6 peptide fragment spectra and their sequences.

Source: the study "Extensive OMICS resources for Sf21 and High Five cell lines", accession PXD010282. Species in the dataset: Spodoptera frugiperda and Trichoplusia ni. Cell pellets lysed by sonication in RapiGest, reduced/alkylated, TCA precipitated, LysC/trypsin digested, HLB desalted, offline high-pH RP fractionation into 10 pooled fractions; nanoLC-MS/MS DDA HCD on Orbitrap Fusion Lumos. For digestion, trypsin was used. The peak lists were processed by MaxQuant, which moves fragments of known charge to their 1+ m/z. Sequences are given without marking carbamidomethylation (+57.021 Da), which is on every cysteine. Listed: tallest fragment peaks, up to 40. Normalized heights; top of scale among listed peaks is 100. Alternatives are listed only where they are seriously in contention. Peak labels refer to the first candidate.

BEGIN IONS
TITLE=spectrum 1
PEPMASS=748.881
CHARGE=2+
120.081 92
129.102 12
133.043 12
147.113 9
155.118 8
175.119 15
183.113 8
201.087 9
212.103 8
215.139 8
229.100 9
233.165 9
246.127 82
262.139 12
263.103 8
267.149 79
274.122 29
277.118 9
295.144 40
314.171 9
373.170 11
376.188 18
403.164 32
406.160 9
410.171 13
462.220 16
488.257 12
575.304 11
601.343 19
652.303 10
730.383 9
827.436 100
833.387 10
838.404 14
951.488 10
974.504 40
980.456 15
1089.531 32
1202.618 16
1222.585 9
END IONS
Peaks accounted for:
827.44	y7+
120.08	imm F
267.15	a2+
295.14	b2+
974.50	y8+
1089.53	y9+
601.34	y5+
376.19	FID internal
1202.62	y10+
175.12	y1+
488.26	y4+
730.38	y6+
263.10	DF internal
Shortlist:
  FFIDFPELGQQR: very high, 99%

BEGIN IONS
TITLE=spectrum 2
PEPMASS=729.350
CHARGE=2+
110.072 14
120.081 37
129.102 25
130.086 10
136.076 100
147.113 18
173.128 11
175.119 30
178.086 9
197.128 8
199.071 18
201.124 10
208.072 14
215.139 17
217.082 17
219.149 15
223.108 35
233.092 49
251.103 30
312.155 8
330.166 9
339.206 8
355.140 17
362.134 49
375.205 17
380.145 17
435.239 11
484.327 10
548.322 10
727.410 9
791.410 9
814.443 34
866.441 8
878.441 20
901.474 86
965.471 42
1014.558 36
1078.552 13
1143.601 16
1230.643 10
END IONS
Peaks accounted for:
136.08	imm Y
901.47	y8-CH4SO+
362.13	b3-H2O+
233.09	b2-H2O+
965.47	y8+
1014.56	y9-CH4SO+
223.11	a2+
814.44	y7-CH4SO+
251.10	b2+
175.12	y1+
878.44	y7+
199.07	SE-H2O internal
217.08	SE internal
380.15	b3+
1143.60	y10-CH4SO+
1078.55	y9+
173.13	LS-CO internal
435.24	y3+
484.33	y4-CH4SO+
548.32	y4+
201.12	LS internal
727.41	y6-CH4SO+
330.17	SEL internal
791.41	y6+
312.16	SEL-H2O internal
Shortlist:
  YSELSSNELLM[+15.9949]R: very high, 99%

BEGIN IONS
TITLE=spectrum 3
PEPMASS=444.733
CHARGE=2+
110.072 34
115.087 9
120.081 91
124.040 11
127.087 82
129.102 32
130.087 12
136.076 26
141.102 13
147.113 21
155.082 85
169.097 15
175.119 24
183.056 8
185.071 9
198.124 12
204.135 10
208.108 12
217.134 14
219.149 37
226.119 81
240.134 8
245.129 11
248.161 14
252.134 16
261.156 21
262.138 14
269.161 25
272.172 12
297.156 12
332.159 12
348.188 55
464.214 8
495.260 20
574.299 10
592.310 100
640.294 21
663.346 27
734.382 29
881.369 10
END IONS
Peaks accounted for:
592.31	y6+
120.08	imm F
155.08	b2+
127.09	a2+
226.12	b3+
348.19	y4+
129.10	y1-H2O+
734.38	y8+
663.35	y7+
269.16	a4+
147.11	y1+
261.16	y3+
495.26	y5+
169.10	PA internal
217.13	PF-CO internal
141.10	PA-CO internal
130.09	y1-NH3+
297.16	b4+
332.16	PFS internal
208.11	b3-H2O+
198.12	a3+
245.13	PF internal
574.30	y6-H2O+
204.14	y2+
240.13	PAA internal
Shortlist:
  GPAAPFSGGK: very high, 99%

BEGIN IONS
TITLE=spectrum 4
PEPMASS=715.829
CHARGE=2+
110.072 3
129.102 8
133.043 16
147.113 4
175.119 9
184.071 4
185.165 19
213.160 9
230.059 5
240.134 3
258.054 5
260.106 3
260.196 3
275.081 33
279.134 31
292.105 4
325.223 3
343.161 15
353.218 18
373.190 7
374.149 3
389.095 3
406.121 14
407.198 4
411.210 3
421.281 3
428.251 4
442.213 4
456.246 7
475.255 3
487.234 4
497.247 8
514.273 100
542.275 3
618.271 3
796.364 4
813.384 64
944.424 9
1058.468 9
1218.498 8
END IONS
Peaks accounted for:
514.27	y4+
813.38	y7+
275.08	CN internal
185.17	a2+
133.04	imm C(cam)
406.12	CNM internal
175.12	y1+
1058.47	y9+
213.16	b2+
944.42	y8+
1218.50	y10+
497.25	y4-NH3+
373.19	b3+
407.20	y7++
796.36	y7-NH3+
487.23	b4+
260.11	VC internal
374.15	VCN internal
618.27	b5+
Shortlist:
  LVCNMPSDPNQR: very high, 99%

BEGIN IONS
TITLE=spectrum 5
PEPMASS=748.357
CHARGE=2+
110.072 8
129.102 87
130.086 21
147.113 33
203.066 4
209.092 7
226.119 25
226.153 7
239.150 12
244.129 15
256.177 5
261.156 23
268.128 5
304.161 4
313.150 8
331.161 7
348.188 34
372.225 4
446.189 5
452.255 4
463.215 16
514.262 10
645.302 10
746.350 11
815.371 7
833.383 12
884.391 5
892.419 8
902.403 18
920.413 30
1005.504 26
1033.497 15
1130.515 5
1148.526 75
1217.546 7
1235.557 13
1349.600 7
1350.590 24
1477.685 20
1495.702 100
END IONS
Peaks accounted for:
1495.70	prec+
129.10	y1-H2O+
1148.53	b10+
348.19	y3+
147.11	y1+
920.41	b8+
1005.50	a9+
261.16	y2+
130.09	y1-NH3+
902.40	b8-H2O+
463.22	y4+
244.13	y2-NH3+
1033.50	b9+
1235.56	b11+
833.38	b7+
239.15	b2-NH3+
746.35	b6+
514.26	b4+
645.30	b5+
892.42	a8+
1217.55	b11-H2O+
331.16	y3-NH3+
1349.60	b12+
815.37	b7-H2O+
256.18	b2+
1130.52	b10-H2O+
446.19	y4-NH3+
203.07	DS internal
Shortlist:
  VREEMTSSIDSNK: very high, 99%

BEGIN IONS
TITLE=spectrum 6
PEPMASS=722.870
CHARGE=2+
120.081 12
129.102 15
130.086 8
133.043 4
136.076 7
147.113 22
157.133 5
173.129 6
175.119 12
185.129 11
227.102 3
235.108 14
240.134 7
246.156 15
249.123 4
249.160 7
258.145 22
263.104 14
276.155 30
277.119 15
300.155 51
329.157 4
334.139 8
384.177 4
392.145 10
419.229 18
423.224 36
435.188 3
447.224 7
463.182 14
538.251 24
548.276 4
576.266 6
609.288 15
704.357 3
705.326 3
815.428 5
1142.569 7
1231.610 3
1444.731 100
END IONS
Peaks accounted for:
1444.73	prec+
175.12	y1+
329.16	b3+
1231.61	y11+
Shortlist:
  GRDEMQVNVAGLR: high, 90%